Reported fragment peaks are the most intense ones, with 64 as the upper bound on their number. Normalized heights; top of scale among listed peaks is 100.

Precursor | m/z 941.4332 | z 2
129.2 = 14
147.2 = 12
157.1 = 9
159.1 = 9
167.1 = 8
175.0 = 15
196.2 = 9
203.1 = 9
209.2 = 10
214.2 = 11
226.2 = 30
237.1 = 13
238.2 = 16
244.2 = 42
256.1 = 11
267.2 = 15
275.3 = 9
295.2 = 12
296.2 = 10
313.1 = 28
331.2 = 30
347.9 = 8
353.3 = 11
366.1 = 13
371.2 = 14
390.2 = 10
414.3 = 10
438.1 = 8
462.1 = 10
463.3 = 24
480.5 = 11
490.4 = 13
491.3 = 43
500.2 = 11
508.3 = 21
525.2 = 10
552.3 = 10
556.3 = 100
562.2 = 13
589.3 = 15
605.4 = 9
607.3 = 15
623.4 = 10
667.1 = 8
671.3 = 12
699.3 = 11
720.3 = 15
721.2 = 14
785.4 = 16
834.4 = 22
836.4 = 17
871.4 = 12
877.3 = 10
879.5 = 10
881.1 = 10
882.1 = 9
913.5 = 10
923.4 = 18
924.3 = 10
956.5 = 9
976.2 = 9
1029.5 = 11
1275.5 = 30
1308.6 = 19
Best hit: QLEHVMDSAAEDPQSPK
Estimated probability: 99%
Lower-ranked matches: none
Modified residues: none
Elemental formula: C78H124N22O30S
Calculated monoisotopic mass: 1880.8574 Da
Precursor mass error: -3.0 ppm
Intensity explained: 50%
Bonds covered: 10 of 16
Protein: Kinesin-like protein KIF15 (KIF15, Q9NS87)
Residues: 1127-1143
Organism: Homo sapiens
Measured neutral mass: 1880.852 Da
Labelled peaks: y1-H2O 129.2; y1 147.2; a2 214.2; y2-H2O 226.2; y2 244.2; y3 331.2; b3-H2O 353.3; b3 371.2; b4-NH3 491.3; b4 508.3; y5 556.3; b5-H2O 589.3; b5 607.3; y6 671.3; b6-H2O 720.3; b7-NH3 836.4; y8 871.4; b8-NH3 923.4; b8-NH3+i 924.3; y10 1029.5; y12 1275.5; b12-H2O 1308.6

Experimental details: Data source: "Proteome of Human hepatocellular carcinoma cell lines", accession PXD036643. The sample analysed here came from Homo sapiens. Recorded for this sample: run type: fraction series; strain: HCCLM3; material: cultured cells; health: hepatocellular carcinoma; medium: DMEM with 10% fetal bovine serum; extract: whole-cell lysate tryptic peptides, high-pH reversed-phase fractionated; fraction: 1. The digestion used trypsin. Precursors were fragmented using HCD; instrument: Q Exactive HF. Fragment tolerance: 0.5 m/z.